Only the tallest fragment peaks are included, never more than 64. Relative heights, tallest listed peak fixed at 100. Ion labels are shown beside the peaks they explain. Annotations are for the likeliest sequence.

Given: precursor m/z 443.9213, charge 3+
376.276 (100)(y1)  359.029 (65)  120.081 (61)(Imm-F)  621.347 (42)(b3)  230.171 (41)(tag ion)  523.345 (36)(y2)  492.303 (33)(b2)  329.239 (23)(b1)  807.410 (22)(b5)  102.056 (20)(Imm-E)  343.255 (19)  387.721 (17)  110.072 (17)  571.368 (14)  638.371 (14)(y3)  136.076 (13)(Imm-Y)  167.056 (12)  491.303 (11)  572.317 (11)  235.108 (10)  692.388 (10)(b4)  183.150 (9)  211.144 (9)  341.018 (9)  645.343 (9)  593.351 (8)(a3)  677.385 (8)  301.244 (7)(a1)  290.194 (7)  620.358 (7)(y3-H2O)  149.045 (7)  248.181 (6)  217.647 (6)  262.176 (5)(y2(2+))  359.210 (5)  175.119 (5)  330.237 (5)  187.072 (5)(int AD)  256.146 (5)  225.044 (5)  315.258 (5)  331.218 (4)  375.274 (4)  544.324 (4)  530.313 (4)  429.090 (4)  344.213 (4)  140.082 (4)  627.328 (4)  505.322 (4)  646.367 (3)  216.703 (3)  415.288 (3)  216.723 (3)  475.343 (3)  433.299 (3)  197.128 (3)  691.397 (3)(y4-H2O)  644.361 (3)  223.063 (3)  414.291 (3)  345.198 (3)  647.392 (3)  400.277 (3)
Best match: (tmt)-VYEADFK(tmt)
Confidence: 0.98
Alternative assignments: none
PTMs: a TMT 6/10/11-plex tag on the N-terminus and a TMT 6/10/11-plex tag on K7
Molecular formula: C57[13C]8H98N10[15N]2O17
Calculated mass: 1328.7382 Da
Precursor error: +2.9 ppm
Protein's organism: Rattus norvegicus
Precursor neutral mass: 1328.742 Da
Stretches of unproven order: none

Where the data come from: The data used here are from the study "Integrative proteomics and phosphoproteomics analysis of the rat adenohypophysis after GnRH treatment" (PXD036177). The biological material was derived from Rattus norvegicus. Sample conditions: material: adenohypophysis; multiplexed conditions: negative control and GnRH (gonadorelin) treated. Cleaved with trypsin. MS2 spectra: HCD, acquired on Q Exactive HF.